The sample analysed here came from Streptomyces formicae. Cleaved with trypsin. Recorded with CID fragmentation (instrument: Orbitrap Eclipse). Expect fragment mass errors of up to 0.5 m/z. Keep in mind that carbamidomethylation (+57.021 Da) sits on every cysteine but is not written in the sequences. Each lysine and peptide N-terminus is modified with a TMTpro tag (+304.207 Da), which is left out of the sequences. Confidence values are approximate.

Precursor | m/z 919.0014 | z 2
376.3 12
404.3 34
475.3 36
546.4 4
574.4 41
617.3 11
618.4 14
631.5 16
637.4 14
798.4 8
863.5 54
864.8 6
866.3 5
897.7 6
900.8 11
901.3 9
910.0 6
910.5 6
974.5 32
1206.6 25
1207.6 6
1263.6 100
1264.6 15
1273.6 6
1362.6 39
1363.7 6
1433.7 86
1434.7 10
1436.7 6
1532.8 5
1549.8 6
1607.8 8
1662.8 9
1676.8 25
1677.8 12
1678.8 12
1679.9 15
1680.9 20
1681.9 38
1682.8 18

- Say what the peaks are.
  y7 (863.5), y10 +PMD (1206.6), y11 +G (1263.6), y12 +V (1362.6), y13 +A (1433.7), b1 +V (404.3), b2 +A (475.3), b3 +V (574.4), b4 +G (631.5), b7 +PMD (974.5), b10 +NNA (1273.6), b11 +Y (1436.7), b12 +L (1549.8), b13 +L (1662.8), y5-H2O (617.3), y5-NH3 (618.4), b12-NH3 (1532.8), a1 (376.3), prec-H2O²⁺ (910.0), y10 13C (1207.6), y11 13C (1264.6), y12 13C (1363.7), y13 13C (1434.7)

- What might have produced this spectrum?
  VAVGPMDNNAYLLR - very strong, 99%

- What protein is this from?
  Metallo-beta-lactamase superfamily protein (KY5_1890, A0A291Q5U4), residues 26 to 39; number of other genes with the same peptide: 1.

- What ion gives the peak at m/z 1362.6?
  It is y12 at m/z 1362.6: the last 12 residues (VGPMDNNAYLLR), charge 1+.